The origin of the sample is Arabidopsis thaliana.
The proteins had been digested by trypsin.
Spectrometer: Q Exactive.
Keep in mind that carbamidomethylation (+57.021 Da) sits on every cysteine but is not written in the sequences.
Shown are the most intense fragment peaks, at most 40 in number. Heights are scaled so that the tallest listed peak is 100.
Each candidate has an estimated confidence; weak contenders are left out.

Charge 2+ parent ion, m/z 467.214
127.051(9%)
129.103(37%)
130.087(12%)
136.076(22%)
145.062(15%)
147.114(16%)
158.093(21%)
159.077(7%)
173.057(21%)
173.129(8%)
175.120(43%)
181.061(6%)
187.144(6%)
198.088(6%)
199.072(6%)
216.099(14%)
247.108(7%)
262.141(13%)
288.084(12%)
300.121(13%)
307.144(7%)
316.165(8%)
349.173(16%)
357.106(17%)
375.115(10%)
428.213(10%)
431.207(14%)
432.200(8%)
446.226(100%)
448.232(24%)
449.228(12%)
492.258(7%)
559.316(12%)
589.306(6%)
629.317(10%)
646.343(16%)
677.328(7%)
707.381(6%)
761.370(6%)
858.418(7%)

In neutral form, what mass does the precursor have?
The value is 932.413 Da, the product of (m/z − 1.00728) and 2.

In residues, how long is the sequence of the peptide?
The peptide is 9 residues long.

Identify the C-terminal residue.
Lysine (K).

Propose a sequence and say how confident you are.
N[+0.9840]GDSIPSDK, probability 0.98

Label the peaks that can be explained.
147.114 y1, 262.141 y2, 349.173 y3, 446.226 y4, 559.316 y5, 646.343 y6, 761.370 y7, 173.057 b2, 288.084 b3, 375.115 b4, 129.103 y1-H2O, 130.087 y1-NH3, 428.213 y4-H2O, 629.317 y6-NH3, 357.106 b4-H2O, 145.062 a2, 300.121 int PSD

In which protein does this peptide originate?
Citrate synthase 4, mitochondrial (CSY4, P20115), residues 231 to 239; number of other genes with the same peptide: 2.

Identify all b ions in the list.
b2, b3 and b4.